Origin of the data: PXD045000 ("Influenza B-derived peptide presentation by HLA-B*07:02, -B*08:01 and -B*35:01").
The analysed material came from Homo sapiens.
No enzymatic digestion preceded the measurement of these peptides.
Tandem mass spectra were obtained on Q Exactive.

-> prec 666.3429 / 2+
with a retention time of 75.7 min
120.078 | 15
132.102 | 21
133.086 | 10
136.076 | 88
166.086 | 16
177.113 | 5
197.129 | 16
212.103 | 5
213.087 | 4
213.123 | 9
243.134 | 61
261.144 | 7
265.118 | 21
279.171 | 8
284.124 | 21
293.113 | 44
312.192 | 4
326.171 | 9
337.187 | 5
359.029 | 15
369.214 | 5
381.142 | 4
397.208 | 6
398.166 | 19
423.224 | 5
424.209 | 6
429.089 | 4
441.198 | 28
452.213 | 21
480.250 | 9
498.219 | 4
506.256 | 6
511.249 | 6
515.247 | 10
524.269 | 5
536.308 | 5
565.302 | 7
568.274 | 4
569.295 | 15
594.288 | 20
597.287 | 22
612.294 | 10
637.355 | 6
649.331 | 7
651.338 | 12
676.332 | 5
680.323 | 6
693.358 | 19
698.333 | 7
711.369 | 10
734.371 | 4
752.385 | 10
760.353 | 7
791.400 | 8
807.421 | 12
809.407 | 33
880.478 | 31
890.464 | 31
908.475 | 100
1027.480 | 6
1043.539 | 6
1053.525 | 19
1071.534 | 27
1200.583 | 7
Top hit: TPLPDLDGVYEL - 99%
Modifications: none | Theoretical neutral mass: 1330.6656 Da | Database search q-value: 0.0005 | Source protein: 2-(3-amino-3-carboxypropyl)histidine synthase subunit 2 (DPH2, Q9BQC3) | Observed mass: 1330.671 Da
Ion assignments: 132.102 y1; 261.144 y2; 424.209 y3; 312.192 b3; 524.269 b5; 637.355 b6; 752.385 b7; 809.407 b8; 908.475 b9; 1071.534 b10; 1200.583 b11; 243.134 y2-H2O; 506.256 b5-H2O; 734.371 b7-H2O; 791.400 b8-H2O; 890.464 b9-H2O; 1053.525 b10-H2O; 880.478 a9; 1043.539 a10; 213.087 int. PD; 265.118 int. YE-CO; 293.113 int. YE; 326.171 int. LPD; 423.224 int. PLPD; 441.198 int. PDLD; 498.219 int. PDLDG; 536.308 int. PLPDL; 597.287 int. PDLDGV; 651.338 int. PLPDLD; 136.076 Y immonium